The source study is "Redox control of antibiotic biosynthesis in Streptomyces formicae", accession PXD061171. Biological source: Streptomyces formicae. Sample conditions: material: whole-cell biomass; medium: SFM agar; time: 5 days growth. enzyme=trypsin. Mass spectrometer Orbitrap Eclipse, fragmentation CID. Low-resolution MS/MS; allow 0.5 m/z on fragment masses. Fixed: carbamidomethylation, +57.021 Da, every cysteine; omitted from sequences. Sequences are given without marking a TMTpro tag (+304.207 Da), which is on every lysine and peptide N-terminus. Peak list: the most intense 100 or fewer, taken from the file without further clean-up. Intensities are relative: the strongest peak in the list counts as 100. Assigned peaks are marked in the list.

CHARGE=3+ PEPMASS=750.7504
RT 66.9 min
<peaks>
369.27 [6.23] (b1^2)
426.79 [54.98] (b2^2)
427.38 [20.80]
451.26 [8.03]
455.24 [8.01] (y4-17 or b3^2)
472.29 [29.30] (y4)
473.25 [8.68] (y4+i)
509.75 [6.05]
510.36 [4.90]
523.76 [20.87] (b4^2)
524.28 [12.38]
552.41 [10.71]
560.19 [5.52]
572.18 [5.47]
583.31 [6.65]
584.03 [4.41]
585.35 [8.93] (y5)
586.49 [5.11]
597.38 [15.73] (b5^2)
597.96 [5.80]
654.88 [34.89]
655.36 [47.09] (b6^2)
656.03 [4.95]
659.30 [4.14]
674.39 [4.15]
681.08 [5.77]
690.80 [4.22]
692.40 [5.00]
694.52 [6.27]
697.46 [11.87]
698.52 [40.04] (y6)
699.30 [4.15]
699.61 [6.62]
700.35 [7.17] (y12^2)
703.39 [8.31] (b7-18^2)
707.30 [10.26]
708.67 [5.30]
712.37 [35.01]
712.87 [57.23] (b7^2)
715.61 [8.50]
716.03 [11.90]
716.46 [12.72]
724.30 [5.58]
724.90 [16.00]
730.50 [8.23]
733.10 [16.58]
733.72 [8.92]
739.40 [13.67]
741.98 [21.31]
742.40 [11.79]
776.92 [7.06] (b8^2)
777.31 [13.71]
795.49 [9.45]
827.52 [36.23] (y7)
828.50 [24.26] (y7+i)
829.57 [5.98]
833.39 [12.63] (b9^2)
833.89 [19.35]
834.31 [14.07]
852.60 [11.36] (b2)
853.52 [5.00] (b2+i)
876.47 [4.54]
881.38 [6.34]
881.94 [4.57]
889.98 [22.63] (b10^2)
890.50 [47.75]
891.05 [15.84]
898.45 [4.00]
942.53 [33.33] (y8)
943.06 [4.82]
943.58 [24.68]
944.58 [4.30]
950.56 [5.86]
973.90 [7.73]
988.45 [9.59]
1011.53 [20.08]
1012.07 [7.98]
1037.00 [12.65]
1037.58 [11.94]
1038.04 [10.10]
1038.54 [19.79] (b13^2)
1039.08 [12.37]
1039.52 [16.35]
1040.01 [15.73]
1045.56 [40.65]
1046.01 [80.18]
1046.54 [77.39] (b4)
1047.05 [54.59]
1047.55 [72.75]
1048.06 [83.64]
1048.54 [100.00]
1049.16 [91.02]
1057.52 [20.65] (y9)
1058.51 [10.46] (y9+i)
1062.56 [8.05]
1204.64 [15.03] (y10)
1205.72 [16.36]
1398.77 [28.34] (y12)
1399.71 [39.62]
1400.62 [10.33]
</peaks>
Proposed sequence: KDGHFDDELLPVTR - almost certain, 99%
Modifications: only the fixed ones
Calculated monoisotopic mass: 2249.2301 Da
Share of listed intensity explained: 33%
Bond coverage: 10 of 13
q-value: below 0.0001
From protein: acetyl-CoA C-acyltransferase (KY5_7306, A0A291QLH1)
Organism: Streptomyces formicae
Order not shown by the fragments: G3-H4, P11-T13